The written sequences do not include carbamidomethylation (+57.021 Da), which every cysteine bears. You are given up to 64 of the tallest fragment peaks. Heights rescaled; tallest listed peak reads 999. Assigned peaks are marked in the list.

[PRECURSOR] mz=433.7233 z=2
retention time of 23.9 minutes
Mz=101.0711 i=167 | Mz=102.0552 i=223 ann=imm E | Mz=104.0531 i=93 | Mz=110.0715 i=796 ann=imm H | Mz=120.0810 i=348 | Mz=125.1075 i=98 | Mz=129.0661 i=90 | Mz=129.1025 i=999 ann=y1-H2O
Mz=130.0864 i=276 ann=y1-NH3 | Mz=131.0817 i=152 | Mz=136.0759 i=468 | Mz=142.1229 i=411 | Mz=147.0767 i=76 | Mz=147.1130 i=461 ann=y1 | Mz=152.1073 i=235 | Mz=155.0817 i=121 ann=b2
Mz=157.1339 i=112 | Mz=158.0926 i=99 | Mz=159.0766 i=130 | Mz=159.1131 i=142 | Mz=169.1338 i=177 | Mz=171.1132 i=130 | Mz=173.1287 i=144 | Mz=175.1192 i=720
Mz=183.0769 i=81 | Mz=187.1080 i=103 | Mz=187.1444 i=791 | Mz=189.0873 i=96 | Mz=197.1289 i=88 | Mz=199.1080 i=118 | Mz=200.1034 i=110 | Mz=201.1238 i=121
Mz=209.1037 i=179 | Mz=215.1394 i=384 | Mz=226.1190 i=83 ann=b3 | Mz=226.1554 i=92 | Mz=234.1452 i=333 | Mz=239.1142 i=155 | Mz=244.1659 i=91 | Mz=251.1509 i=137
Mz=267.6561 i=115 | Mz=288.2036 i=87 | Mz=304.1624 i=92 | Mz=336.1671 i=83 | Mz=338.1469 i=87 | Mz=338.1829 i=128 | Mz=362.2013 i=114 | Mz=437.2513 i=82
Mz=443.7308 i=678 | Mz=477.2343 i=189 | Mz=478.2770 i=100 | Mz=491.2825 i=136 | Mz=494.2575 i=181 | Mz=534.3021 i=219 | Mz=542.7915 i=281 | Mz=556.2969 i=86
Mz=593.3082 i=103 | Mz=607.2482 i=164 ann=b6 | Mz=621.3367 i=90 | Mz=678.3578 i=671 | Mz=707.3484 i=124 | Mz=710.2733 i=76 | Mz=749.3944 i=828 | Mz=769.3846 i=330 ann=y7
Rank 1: PGAEDHIK (low, 60%)
Measured neutral mass: 865.432 Da

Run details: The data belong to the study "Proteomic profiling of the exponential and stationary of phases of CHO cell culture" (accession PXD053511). The sample analysed here came from Cricetulus griseus. Recorded for this sample: strain: CHO-K1GS (non-antibody producing); material: cell pellet; medium: CD FortiCHO with 4 mM L-glutamine; treatment: cycloheximide before harvest; dose: 100 µg/ml for 5 min; time: 96 h (exponential phase). The proteins had been digested by trypsin. Acquisition: HCD on Orbitrap Eclipse.